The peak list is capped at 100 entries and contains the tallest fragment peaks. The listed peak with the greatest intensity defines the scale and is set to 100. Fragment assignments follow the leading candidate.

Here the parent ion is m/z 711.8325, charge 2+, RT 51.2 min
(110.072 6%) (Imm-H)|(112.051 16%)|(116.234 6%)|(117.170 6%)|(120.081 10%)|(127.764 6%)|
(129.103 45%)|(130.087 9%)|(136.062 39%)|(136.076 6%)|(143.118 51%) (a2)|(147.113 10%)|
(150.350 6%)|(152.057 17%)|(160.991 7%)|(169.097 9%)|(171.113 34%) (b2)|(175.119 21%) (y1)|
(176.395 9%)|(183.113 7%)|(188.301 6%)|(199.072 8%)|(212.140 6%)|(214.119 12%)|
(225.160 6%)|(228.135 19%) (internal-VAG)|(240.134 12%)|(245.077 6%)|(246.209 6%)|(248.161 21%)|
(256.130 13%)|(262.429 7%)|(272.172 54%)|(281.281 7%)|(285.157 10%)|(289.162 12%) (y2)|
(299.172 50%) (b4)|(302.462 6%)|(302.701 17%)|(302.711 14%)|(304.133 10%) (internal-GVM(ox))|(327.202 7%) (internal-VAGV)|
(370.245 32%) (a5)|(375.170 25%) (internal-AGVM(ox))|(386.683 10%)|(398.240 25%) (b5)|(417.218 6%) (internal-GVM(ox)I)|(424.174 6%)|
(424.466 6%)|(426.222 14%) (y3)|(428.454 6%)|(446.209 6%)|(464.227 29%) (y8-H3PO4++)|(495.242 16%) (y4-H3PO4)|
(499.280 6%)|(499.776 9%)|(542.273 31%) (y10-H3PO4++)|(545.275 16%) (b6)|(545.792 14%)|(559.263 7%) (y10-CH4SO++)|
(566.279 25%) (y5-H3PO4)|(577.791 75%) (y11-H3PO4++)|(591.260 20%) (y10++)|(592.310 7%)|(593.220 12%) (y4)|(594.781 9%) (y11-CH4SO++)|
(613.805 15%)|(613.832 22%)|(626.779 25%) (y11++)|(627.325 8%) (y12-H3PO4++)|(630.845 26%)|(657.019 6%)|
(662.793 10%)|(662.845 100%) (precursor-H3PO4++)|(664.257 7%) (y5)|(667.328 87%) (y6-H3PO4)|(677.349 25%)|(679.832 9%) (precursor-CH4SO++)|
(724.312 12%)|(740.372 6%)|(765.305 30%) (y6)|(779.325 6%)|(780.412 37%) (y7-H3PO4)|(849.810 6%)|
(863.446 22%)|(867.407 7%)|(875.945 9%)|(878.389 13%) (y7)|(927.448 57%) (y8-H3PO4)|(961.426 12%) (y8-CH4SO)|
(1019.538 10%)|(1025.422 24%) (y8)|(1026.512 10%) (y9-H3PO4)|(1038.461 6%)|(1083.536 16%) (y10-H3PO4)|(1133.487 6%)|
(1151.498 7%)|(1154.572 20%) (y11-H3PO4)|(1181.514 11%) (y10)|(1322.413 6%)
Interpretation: AVAGVM(ox)ITAS(ph)HNR, 0.99
Modifications: oxidation on M6 and phosphorylation on S10
Elemental formula: C55H96N19O21PS
Share of listed intensity explained: 59%
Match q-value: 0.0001
Protein: Glucose 1,6-bisphosphate synthase (PGM2L1, Q6PCE3)
Residues: 166-178
Residues the ladder does not order: A1-V2

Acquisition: Organism of origin: Homo sapiens. Sample conditions: material: brain tissue, hippocampal formation; clinical group: Alzheimer's disease (Braak stage III-IV); extract: Fe(III)-IMAC phosphopeptide enrichment. The protein sample was treated with trypsin for digestion. MS/MS on Q Exactive HF, fragmentation by HCD.